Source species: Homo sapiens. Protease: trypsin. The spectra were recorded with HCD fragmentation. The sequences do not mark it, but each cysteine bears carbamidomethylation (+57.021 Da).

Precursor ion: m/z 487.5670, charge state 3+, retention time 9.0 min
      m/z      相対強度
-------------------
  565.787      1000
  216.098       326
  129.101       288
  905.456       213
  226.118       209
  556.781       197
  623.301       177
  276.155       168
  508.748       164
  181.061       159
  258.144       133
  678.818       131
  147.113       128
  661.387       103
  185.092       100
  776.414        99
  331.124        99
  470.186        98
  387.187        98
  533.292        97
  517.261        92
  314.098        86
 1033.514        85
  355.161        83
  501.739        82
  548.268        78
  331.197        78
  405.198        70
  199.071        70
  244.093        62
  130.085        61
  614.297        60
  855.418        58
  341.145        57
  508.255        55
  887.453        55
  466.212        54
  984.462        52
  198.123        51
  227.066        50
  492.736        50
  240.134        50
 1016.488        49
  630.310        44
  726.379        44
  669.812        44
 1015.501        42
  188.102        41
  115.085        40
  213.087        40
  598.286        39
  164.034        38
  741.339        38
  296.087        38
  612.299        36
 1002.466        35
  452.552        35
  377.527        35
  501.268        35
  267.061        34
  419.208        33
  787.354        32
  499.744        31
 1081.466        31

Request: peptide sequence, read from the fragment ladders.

From precursor m/z 487.5670 and charge 3+, the neutral mass comes to 1459.679 Da.

y series, C-terminal residue first, counted from water plus a proton (19.018):
y1 147.113: +128.095 = K
y2 276.155: +129.042 = E
y3 405.198: +129.043 = E
y4 533.292: +128.094 = K
y5 661.387: +128.095 = K
y6 776.414: +115.027 = D
y7 905.456: +129.042 = E
y8 1033.514: +128.058 = Q
From the last y ion up to MH+: 427.17 = an unresolved gap

Beginning at a proton (1.007), read the b ions from the N-terminus:
b2 216.098: +215.091 = a gap that fits N + T, or Q + S (order open)
b3 331.124: +115.026 = D

Given the precursor mass, the b ion at 331.124 and the y ion at 1033.514 break bonds that are 97.06 apart: P

Sequence with mass gaps: [215.091 Da]DPQEDKKEEK.

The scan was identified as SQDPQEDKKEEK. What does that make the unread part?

215.091: SQ, 215.091 by calculation
Whole peptide: calculated 1459.679 Da, measured 1459.679.

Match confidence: 0.99
Peak annotations: y1-H2O at 129.101, y1-NH3 at 130.085, y1 at 147.113, int. DP-CO at 185.092, a2 at 188.102, int. PQ-CO at 198.123, b2-NH3 at 199.071, int. DP at 213.087, b2 at 216.098, int. PQ at 226.118, int. QD at 244.093, y2-H2O at 258.144, y2 at 276.155, b3-NH3 at 314.098, b3 at 331.124, y5²⁺ at 331.197, int. QDP at 341.145, int. PQE at 355.161, y9³⁺ at 377.527, y3-H2O at 387.187, y3 at 405.198, int. DPQE at 470.186, int. EDKK at 501.268, y8-H2O²⁺ at 508.255, y8-NH3²⁺ at 508.748, y8²⁺ at 517.261, y4 at 533.292, y9-H2O²⁺ at 556.781, y9²⁺ at 565.787, int. PQEDK at 598.286, y10-H2O²⁺ at 614.297, y10²⁺ at 623.301, y5 at 661.387, y11-NH3²⁺ at 678.818, int. PQEDKK at 726.379, y6 at 776.414, y7-H2O at 887.453, y7 at 905.456, y8-H2O at 1015.501, y8-NH3 at 1016.488, y8 at 1033.514